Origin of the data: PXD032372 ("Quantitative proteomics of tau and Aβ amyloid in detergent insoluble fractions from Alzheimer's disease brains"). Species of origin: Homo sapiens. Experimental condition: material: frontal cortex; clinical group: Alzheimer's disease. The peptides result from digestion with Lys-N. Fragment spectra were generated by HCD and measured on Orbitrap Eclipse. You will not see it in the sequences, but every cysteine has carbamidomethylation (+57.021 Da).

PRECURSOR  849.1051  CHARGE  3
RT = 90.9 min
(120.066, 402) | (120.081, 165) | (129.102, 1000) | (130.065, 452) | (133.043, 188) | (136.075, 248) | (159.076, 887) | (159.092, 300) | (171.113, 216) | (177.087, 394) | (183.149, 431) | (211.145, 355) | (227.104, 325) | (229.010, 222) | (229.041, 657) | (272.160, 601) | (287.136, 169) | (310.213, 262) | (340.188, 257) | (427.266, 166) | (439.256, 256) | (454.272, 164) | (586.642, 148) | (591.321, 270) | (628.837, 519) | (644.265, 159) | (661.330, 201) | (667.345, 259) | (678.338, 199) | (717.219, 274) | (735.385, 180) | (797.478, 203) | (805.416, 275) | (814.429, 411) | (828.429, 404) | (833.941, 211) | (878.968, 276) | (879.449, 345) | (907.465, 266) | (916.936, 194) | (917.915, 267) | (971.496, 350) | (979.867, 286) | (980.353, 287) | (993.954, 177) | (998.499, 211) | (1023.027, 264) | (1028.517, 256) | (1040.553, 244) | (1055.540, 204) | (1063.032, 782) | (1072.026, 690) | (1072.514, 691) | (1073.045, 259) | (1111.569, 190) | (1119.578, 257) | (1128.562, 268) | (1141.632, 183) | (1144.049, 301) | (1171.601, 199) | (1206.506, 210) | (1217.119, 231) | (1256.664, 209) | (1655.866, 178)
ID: KGQIKEIGWTDVGGWTGQGGSILGT
Assignment confidence: 0.99
Mods: none | Chemical formula: C113H177N31O36 | Calculated monoisotopic mass: 2544.2973 Da | Matched intensity: 40% | Bonds covered: 14 of 24 | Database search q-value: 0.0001 | From protein: ATP-dependent 6-phosphofructokinase, platelet type (PFKP, Q01813) | Location: 455-479 | Species: Homo sapiens | Neutral mass: 2544.293 Da
Fragment annotation: 120.07 y1 | 177.09 y2 | 427.27 b4 | 797.48 b7 | 1141.63 b10 | 1256.66 b11 | 628.84 b11^2 | 735.39 b14^2 | 1655.87 b15 | 828.43 b15^2 | 878.97 b16^2 | 907.47 b17^2 | 971.50 b18^2 | 1028.52 b20^2 | 1072.03 b21^2 | 1128.56 b22^2 | 159.08 y2-H2O | 272.16 y3-H2O | 1171.60 y23-H2O^2 | 1063.03 b21-H2O^2 | 1119.58 b22-H2O^2 | 287.14 int TGQ | 159.09 immonium W